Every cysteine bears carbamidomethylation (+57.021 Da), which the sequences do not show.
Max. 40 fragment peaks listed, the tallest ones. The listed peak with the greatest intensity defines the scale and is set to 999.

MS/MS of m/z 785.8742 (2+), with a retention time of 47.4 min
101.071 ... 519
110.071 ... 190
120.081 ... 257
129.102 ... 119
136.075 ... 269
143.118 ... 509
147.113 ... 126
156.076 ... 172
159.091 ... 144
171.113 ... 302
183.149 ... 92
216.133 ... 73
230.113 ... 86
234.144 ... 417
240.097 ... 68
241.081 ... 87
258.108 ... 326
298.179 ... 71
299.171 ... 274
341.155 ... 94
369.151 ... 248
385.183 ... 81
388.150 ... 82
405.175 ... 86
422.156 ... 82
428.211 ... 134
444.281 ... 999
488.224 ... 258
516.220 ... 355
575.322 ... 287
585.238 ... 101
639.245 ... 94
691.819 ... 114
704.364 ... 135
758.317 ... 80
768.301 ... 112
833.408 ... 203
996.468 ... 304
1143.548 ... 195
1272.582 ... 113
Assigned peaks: 147.113 -> y1, 234.144 -> y2, 444.281 -> y4, 575.322 -> y5, 704.364 -> y6, 833.408 -> y7, 996.468 -> y8, 1143.548 -> y9, 1272.582 -> y10, 171.113 -> b2, 299.171 -> b3, 428.211 -> b4, 129.102 -> y1-H2O, 216.133 -> y2-H2O, 691.819 -> y11-H2O²⁺, 143.118 -> a2, 230.113 -> int QE-CO, 240.097 -> int QE-H2O, 258.108 -> int QE, 405.175 -> int QEF, 422.156 -> int YEE, 101.071 -> imm(Q), 120.081 -> imm(F), 136.075 -> imm(Y)
Proposed peptide: GLQEFYEEMPISK (99%)
Cleavages seen: 10 of 12
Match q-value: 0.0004

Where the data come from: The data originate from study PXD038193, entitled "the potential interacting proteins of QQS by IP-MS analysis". Sample: Arabidopsis thaliana. Proteolysis: trypsin. Spectra were acquired by HCD fragmentation; the instrument was LTQ.